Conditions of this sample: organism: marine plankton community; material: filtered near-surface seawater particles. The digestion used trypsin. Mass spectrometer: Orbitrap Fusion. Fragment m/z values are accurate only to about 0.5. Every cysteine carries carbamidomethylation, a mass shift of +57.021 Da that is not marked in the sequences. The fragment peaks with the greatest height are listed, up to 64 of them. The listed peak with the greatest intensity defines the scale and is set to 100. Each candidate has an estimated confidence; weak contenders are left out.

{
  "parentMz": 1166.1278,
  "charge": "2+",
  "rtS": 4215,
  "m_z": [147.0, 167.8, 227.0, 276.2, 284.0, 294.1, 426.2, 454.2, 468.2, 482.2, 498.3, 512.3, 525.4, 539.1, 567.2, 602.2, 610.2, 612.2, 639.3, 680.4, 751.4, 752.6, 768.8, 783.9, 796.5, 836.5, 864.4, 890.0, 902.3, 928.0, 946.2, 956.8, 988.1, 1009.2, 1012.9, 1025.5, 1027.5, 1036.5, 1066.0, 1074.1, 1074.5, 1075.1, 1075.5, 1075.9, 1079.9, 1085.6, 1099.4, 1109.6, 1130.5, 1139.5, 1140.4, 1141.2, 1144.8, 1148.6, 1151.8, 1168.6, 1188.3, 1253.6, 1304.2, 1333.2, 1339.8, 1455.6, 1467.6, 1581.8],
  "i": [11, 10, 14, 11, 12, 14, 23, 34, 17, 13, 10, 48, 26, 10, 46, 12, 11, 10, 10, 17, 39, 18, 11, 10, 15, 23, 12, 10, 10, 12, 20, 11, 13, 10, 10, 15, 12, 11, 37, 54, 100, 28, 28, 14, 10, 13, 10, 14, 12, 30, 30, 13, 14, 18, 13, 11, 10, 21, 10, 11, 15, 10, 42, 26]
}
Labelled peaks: 147.0 is y1 +K, 294.1 is y2 +F, 512.3 is y4 +AF, 1025.5 is y9, 1139.5 is y10 +N, 1467.6 is y13 +NTL, 1074.5 is y20^2, 468.2 is b5, 525.4 is b6 +G, 751.4 is b8 +II, 864.4 is b9 +I, 276.2 is y2-H2O, 610.2 is a7, 836.5 is a9 or y7-NH3
Possible peptides:
* ALPEGGIIINTLNGDQNVAFFK (very high, 99%)
Mods: none
Elemental formula: C106H167N27O32
Backbone bonds with an ion: 10 of 21
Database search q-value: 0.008
Measured neutral mass: 2330.241 Da
Order taken from the database: A1-L2, P3-G5, N10-L12, G14-V18, A19-F20